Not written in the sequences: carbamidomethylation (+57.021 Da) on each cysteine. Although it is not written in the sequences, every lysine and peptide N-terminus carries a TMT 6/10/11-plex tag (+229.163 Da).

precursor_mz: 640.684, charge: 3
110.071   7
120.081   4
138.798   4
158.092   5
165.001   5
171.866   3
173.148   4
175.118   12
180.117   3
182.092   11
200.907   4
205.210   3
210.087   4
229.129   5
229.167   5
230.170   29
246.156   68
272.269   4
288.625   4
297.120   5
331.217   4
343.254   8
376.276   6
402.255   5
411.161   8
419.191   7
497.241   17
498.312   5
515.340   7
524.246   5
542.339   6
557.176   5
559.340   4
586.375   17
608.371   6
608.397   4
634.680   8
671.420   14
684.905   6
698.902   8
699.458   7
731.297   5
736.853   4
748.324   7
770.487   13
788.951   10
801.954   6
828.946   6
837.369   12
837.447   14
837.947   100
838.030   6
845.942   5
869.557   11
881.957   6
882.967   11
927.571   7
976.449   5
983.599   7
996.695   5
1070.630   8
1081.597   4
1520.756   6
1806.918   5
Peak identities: y1 +R at 175.12; y2 +A at 246.16; y4 +YD at 524.25; y7 +PSE at 837.37; y7++ at 419.19; y8++ +R at 497.24; b1 +T at 331.22; b2 +A at 402.26; b3 +L at 515.34; b4 +A at 586.38; b5 +L at 699.46; b7 +LD at 927.57; b8++ +R at 542.34; b11++ +PSE at 698.90; b13++ +YD at 837.95; y1-NH3 at 158.09; y2-NH3 at 229.13; y8-NH3 at 976.45; b13-H2O++ at 828.95; precursor-H2O+++ at 634.68; tag ion at 230.17
Best match: TALALLDRPSEYDAR
Confidence: 0.99
Theoretical neutral mass: 1919.0315 Da
Cleavages seen: 10 of 14
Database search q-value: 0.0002
Protein: Annexin (ANXA13, A0ABI7YC11)
Protein positions: 120-134
Protein's organism: Felis catus
Observed mass: 1919.030 Da

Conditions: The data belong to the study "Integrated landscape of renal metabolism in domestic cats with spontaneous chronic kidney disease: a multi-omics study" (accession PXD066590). The sample was prepared from Felis catus. Sample details: material: kidney medulla. Protease used: trypsin. The instrument used was Orbitrap Fusion Lumos.